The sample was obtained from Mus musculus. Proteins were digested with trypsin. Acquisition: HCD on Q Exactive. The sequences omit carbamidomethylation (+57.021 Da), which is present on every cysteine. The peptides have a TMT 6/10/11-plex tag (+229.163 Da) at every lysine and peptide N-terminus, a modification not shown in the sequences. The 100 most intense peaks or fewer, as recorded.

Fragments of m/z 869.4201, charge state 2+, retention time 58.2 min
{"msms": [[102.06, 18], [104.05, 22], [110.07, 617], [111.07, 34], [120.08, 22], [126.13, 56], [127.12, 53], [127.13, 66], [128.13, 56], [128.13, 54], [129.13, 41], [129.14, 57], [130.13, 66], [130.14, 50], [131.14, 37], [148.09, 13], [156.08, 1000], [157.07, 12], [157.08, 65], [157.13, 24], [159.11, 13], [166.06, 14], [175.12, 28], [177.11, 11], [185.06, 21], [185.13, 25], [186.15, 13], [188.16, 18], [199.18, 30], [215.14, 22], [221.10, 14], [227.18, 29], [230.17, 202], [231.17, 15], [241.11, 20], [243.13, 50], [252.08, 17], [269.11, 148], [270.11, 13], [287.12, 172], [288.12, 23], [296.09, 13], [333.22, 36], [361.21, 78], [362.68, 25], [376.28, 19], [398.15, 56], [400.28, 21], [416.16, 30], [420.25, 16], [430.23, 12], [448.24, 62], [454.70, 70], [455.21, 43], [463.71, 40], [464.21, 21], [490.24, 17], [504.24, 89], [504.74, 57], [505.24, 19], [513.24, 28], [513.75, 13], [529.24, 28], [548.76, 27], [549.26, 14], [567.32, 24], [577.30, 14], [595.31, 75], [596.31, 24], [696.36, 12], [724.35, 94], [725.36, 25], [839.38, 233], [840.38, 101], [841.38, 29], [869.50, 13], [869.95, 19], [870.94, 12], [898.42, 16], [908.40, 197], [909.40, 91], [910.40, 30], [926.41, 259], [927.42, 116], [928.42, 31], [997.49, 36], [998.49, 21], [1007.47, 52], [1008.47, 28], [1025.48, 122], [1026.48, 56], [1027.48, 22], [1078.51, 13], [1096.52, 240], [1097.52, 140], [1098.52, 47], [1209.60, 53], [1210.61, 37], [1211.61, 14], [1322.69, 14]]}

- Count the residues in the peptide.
  It contains 13 residues.

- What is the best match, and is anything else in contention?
  MSFEDSVAILEMH [0.99]

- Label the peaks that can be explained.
  156.08 y1 | 287.12 y2 | 416.16 y3 | 529.24 y4 | 361.21 b1 | 448.24 b2 | 595.31 b3 | 724.35 b4 | 839.38 b5 | 926.41 b6 | 1025.48 b7 | 1096.52 b8 | 1209.60 b9 | 1322.69 b10 | 269.11 y2-H2O | 398.15 y3-H2O | 430.23 b2-H2O | 577.30 b3-H2O | 908.40 b6-H2O | 1007.47 b7-H2O | 1078.51 b8-H2O | 333.22 a1 | 420.25 a2 | 567.32 a3 | 696.36 a4 | 898.42 a6 | 997.49 a7 | 157.13 internal AI-CO | 185.13 internal AI | 199.18 internal IL-CO | 215.14 internal LE-CO | 227.18 internal IL | 243.13 internal LE | 102.06 imm. E | 104.05 imm. M | 110.07 imm. H | 120.08 imm. F | 230.17 tag ion | 126.13 reporter | 127.12 reporter | 127.13 reporter | 128.13 reporter | 128.13 reporter | 129.13 reporter | 129.14 reporter | 130.13 reporter | 130.14 reporter | 131.14 reporter | 111.07 imm. H 13C | 157.08 y1 13C | 231.17 tag ion 13C | 270.11 y2-H2O 13C | 288.12 y2 13C | 596.31 b3 13C | 725.36 b4 13C | 840.38 b5 13C | 841.38 b5 13C2 | 909.40 b6-H2O 13C | 910.40 b6-H2O 13C2 | 927.42 b6 13C | 928.42 b6 13C2 | 998.49 a7 13C | 1008.47 b7-H2O 13C | 1026.48 b7 13C | 1027.48 b7 13C2 | 1097.52 b8 13C | 1098.52 b8 13C2 | 1210.61 b9 13C | 1211.61 b9 13C2